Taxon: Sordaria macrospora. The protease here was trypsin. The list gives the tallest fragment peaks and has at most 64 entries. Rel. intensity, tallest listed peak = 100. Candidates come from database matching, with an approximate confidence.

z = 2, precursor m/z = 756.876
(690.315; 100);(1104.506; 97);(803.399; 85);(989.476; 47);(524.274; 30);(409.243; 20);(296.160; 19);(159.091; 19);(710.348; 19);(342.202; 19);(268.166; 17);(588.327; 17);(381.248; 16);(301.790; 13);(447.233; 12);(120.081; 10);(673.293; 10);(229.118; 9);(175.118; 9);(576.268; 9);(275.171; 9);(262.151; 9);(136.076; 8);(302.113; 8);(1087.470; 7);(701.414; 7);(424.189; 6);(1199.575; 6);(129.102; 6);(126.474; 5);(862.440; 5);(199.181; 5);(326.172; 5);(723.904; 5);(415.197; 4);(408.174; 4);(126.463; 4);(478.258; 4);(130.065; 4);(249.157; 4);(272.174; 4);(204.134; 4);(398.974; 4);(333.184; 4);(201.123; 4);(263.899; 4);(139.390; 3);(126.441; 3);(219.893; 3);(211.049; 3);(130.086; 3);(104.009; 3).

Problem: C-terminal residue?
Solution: Arginine (R).

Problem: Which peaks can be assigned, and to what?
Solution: y_1 +R = 175.118, y_2 +S = 262.151, y_3 +A = 333.184, y_4 +N = 447.233, y_5 +E = 576.268, y_6 +N = 690.315, y_7 +I = 803.399, y_8 +W = 989.476, y_9 +D = 1104.506, b_3 +[-17.0265]-QAI = 296.160, b_4 +I = 409.243, b_5 +D = 524.274, b_6 +W = 710.348, y_6-NH3 = 673.293, y_9-NH3 = 1087.470, y_10-H2O = 1199.575, a_3 = 268.166, a_4 = 381.248, internal ID-CO = 201.123, internal ID = 229.118, internal DW = 302.113, internal IID = 342.202, internal IDW = 415.197, W immonium = 159.091

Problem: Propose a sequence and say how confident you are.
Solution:
#1 [-17.0265]-QAIIDWINENASR: 99%

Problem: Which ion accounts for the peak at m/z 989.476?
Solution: The peak at m/z 989.476 belongs to y_8, i.e. the last 8 residues (WINENASR), charge 1+.